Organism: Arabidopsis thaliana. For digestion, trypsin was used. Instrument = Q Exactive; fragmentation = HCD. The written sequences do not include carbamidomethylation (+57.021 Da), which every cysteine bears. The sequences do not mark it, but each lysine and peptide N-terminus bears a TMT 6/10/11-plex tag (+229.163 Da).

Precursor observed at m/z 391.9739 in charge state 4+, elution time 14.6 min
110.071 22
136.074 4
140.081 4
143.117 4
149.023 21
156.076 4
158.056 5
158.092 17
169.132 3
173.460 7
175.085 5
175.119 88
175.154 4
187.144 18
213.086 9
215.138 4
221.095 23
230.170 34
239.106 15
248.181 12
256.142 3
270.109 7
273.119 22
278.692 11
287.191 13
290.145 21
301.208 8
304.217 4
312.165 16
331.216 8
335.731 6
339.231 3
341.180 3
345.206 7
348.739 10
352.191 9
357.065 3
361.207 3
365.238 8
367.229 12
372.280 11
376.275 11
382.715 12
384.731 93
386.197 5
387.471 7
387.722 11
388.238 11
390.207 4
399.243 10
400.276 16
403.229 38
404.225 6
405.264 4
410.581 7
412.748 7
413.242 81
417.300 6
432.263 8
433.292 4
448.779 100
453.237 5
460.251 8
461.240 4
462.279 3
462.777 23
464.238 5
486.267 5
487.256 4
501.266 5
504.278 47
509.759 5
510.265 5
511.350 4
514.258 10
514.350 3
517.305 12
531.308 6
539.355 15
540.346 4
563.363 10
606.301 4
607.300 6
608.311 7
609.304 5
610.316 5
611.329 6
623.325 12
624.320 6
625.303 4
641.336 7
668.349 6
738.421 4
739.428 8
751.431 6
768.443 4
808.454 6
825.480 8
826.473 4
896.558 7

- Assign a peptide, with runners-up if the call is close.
    GIRPDGVHTLDR, 99%

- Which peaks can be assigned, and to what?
  110.071 immonium H | 158.092 y1-NH3 | 175.119 y1 | 187.144 int. TL-CO | 213.086 int. PD | 215.138 int. TL | 230.170 intact tag | 270.109 int. PDG | 273.119 y2-NH3 | 278.692 b3++ | 287.191 b1 | 290.145 y2 | 312.165 y5-H2O++ | 372.280 a2 | 384.731 b5++ | 387.471 precursor-H2O++++ | 387.722 precursor-NH3++++ | 390.207 y7-H2O++ | 400.276 b2 | 403.229 y3 | 413.242 b6++ | 462.777 b7++ | 486.267 y4-H2O | 487.256 y4-NH3 | 504.278 y4 | 531.308 b8++ | 539.355 b3-NH3 | 623.325 y5-H2O | 641.336 y5 | 751.431 b5-NH3 | 808.454 b6-NH3 | 825.480 b6

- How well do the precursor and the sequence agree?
  The calculated value is m/z 391.9744, and the resulting error is -1.2 ppm.

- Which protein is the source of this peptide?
  Translation initiation factor IF-2, chloroplastic (At1g17220, Q9SHI1), residues 446 to 457; it is shared, with other genes numbering 1.

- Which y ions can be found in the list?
  y1, y2, y3, y4 and y5.